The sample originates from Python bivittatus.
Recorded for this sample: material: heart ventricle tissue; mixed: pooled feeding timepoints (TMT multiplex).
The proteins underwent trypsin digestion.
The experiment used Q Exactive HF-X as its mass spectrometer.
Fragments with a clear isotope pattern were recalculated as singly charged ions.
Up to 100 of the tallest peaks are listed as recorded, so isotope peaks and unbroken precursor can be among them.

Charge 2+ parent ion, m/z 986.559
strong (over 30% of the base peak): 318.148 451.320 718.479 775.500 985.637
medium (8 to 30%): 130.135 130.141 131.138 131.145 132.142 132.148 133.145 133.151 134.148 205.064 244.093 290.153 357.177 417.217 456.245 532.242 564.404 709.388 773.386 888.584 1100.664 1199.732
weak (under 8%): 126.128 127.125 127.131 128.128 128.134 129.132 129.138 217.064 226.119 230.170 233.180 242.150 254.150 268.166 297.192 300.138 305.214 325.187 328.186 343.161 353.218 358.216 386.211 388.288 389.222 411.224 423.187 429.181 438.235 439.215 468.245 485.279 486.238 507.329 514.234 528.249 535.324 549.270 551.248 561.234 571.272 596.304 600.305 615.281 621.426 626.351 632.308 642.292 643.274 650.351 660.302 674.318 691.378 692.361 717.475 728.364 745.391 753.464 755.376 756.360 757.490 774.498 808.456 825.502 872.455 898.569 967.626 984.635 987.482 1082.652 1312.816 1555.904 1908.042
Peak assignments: y1 +K[TMTpro] 451.320 | y2 +I 564.404 | y3 +G 621.426 | y4 +P 718.479 | y5 +G 775.500 | y6 +L 888.584 | y8 +DP 1100.664 | y9 +V 1199.732 | y10 +L 1312.816 | y12 +DQ 1555.904 | b2 +M[Oxidation]G 205.064 | b3 +L 318.148 | b4 +V 417.217 | b5 +D 532.242 | b6 +Q 660.302 | b7 +L 773.386 | b8 +V 872.455 | y8-H2O 1082.652 | b3-CH4SO 254.150 | b3-H2O 300.138 | b4-CH4SO 353.218 | b5-CH4SO 468.245 | b5-H2O 514.234 | b6-CH4SO 596.304 | b6-H2O 642.292 | b6-NH3 643.274 | b7-CH4SO 709.388 | b7-H2O 755.376 | b7-NH3 756.360 | b8-CH4SO 808.456 | a3 290.153 | a4 389.222 | a6 632.308 | a7 745.391 | QL internal 242.150 | DQ internal 244.093 | PLG internal 268.166 | LGPG internal 325.187 | LVD internal 328.186 | VDQ internal 343.161 | DQL internal 357.177 | LVDQ internal 456.245 | PLGPGI internal 535.324 | intact tag 305.214 | tag reporter 126.128 | tag reporter 127.125 | tag reporter 127.131 | tag reporter 128.128 | tag reporter 128.134 | tag reporter 129.132 | tag reporter 129.138 | tag reporter 130.135 | tag reporter 130.141 | tag reporter 131.138 | tag reporter 131.145 | tag reporter 132.142 | tag reporter 132.148 | tag reporter 133.145 | tag reporter 133.151 | tag reporter 134.148
Suggested sequence: M[Oxidation]GLVDQLVDPLGPGIK[TMTpro] (confidence 0.99)
Modified residues: oxidation on M1 and a TMTpro tag on K16; Chemical formula: C82[13C]7H151N19[15N]2O26S; Calculated mass: 1971.1035 Da; Explained intensity: 77%; Cleavages seen: 13 of 15; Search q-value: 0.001; Protein match: Trifunctional enzyme subunit alpha, mitochondrial (HADHA, A0A9F2NGY9); Measured neutral mass: 1971.103 Da